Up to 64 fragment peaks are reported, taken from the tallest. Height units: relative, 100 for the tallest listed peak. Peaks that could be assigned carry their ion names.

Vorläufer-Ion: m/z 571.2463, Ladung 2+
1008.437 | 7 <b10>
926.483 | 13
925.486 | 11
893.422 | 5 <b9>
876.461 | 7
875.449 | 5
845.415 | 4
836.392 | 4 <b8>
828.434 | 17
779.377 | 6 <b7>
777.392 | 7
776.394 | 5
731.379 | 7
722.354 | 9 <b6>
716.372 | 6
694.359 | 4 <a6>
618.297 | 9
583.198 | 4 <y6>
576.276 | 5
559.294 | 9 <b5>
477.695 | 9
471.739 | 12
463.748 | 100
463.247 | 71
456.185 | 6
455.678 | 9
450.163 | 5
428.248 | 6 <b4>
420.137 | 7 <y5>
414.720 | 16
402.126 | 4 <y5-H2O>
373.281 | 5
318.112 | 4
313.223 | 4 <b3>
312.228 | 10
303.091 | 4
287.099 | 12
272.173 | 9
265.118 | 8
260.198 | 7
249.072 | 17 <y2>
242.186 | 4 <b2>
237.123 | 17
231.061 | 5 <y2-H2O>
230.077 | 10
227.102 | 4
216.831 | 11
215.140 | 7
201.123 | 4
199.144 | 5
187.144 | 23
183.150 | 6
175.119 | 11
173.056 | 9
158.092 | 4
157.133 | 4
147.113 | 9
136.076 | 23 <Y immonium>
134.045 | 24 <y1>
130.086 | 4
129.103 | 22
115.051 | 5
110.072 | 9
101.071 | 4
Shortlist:
#1 KLADMYGGGDD [99%]
Theoretical neutral mass: 1140.4757 Da
Mass error: +2.0 ppm
Share of listed intensity explained: 20%
Cleavages seen: 9 of 10
Protein: Cadherin-2 (CDH2, P19022)
Position in protein: 896-906
Organism: Homo sapiens
Measured neutral mass: 1140.478 Da
Order not shown by the fragments: K1-L2
Likely interfering peptide: TLPPLNGGQSR/2 at m/z 570.31, with 175.12 (y1); 215.14 (b2); 618.30 (y6); 731.38 (y7); 828.43 (y8); 925.49 (y9)

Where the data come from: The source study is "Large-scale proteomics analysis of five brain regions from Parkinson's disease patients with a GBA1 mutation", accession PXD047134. Organism of origin: Homo sapiens. Sample details: material: brain tissue; clinical group: idiopathic Parkinson's disease. Cleaved with trypsin. Setup: Q Exactive HF, HCD.